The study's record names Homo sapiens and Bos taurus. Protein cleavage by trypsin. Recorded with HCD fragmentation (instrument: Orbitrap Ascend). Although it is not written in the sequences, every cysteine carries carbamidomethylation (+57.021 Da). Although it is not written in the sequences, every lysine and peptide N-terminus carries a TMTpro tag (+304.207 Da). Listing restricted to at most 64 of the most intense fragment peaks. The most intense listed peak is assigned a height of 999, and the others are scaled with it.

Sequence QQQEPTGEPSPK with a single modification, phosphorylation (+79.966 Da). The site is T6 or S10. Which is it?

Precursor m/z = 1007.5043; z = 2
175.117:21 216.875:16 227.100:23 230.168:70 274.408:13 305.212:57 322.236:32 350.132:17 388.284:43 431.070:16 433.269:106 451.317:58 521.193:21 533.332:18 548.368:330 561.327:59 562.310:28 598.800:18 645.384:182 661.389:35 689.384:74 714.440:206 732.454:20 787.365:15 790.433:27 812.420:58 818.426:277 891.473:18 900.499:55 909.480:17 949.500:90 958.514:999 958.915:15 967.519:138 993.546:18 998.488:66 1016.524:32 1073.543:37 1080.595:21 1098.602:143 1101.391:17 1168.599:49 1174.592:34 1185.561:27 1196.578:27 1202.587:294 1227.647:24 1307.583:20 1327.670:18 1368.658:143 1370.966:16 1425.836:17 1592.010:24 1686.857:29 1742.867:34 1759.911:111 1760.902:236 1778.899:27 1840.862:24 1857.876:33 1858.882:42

The observation of y(4)+ at 812.420, b(7)+ at 1073.543 and b(8)+ at 1202.587 is consistent with S10 and inconsistent with T6. The peptide is QQQEPTGEPS[Phospho]PK; the site is S10.

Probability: 99%
Annotation:
ion	m/z
precursor-H3PO4++	958.514
y(2)+	548.368
b(8)+	1202.587
b(4)+	818.426
y(4)-H3PO4+	714.440
y(8)-H3PO4+	1098.602
b(10)-H3PO4+	1368.658
b(1)+	433.269
b(3)+	689.384
y(6)+	998.488
b(2)+	561.327
y(1)+	451.317
y(4)+	812.420
tag ion	305.212
y(6)-H3PO4+	900.499
b(7)+	1073.543
a(3)+	661.389
a(8)+	1174.592
b(6)+	1016.524
b(8)-NH3+	1185.561
y(8)+	1196.578
a(4)+	790.433
y(9)-H3PO4+	1227.647
internal-EP	227.100
a(2)+	533.332